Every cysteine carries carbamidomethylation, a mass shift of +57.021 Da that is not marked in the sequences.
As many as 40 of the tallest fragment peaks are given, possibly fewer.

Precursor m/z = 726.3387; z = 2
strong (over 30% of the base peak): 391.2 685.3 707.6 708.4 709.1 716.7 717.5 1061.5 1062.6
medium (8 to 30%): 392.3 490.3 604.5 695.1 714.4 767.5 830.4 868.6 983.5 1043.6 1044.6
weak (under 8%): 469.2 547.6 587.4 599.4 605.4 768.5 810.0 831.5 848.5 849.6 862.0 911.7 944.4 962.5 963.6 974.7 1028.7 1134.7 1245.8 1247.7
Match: [Gln->pyro-Glu]-QDLEDTYNVPFK (99%)
Modified residues: cyclisation to pyroglutamate on the N-terminus; Formula: C66H94N14O23; Theoretical neutral mass: 1450.6616 Da; Mass error: +0.8 ppm; Bond coverage: 6 of 11; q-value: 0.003; Measured neutral mass: 1450.663 Da; Order not shown by the fragments: Q1-E4, P10-K12
Interpreted peaks: 391.2 [y3], 392.3 [y3+i], 469.2 [b4], 490.3 [y4], 587.4 [y5-NH3], 604.5 [y5], 605.4 [y5+i], 685.3 [b6], 717.5 [p-H2O^2], 767.5 [y6], 768.5 [y6+i], 830.4 [b7-H2O], 848.5 [b7], 868.6 [y7], 944.4 [b8-H2O], 962.5 [b8], 983.5 [y8], 1043.6 [b9-H2O], 1044.6 [b9-H2O+i], 1061.5 [b9], 1062.6 [b9+i]

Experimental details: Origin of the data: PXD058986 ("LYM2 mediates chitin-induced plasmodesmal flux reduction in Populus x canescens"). Material from Populus tremula x Populus alba was analysed. Peptides were generated by digestion with trypsin. The peptides were measured on LTQ Orbitrap Velos. Fragments were measured at unit resolution, so match them within 0.5 m/z.